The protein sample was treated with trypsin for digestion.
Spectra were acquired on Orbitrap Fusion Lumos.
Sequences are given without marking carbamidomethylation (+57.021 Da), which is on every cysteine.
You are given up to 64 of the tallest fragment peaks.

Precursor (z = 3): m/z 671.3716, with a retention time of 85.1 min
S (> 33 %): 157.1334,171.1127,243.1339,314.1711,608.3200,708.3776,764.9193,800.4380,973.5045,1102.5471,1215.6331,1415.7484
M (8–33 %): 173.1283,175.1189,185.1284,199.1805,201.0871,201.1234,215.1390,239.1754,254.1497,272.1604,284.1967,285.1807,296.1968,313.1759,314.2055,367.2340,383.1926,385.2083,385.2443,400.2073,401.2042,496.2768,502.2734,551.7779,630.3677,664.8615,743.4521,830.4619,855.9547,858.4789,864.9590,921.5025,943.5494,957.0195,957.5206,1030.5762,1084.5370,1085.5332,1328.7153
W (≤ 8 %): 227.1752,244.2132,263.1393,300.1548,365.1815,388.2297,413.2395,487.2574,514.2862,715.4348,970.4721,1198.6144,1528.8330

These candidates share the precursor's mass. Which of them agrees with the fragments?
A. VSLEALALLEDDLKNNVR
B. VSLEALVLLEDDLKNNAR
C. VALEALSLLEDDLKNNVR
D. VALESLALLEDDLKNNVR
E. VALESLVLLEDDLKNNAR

Which one? C, VALEALSLLEDDLKNNVR. The b and y ion matches total 15 for A, 4 for B, 25 for C, 21 for D and 10 for E.

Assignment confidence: 0.99
Identified fragments: internal AL-CO 157.13, b2 171.11, internal LS-CO 173.13, y1 175.12, internal AL 185.13, internal LL-CO 199.18, internal EA 201.09, internal LS 201.12, internal LE-CO 215.14, internal LL 227.18, internal LE 243.13, internal ALS-H2O 254.15, internal ALS 272.16, b3 284.20, internal LSL-H2O 296.20, internal ALE 314.17, internal LSL 314.21, internal ALEA 385.21, a4 385.24, y3 388.23, internal EALS 401.20, b4 413.24, y8²⁺ 487.26, y4 502.27, y9²⁺ 551.78, y10²⁺ 608.32, y5 630.37, y11²⁺ 664.86, y12²⁺ 708.38, y6 743.45, y13²⁺ 764.92, y14²⁺ 800.44, y15-H2O²⁺ 855.95, y7 858.48, y15²⁺ 864.96, y16²⁺ 921.50, y17²⁺ 957.02, y17²⁺ 13C 957.52, y8 973.50, y9-H2O 1084.54, y9-H2O 13C 1085.53, y9 1102.55, y10-NH3 1198.61, y10 1215.63, y11 1328.72, y12 1415.75, y13 1528.83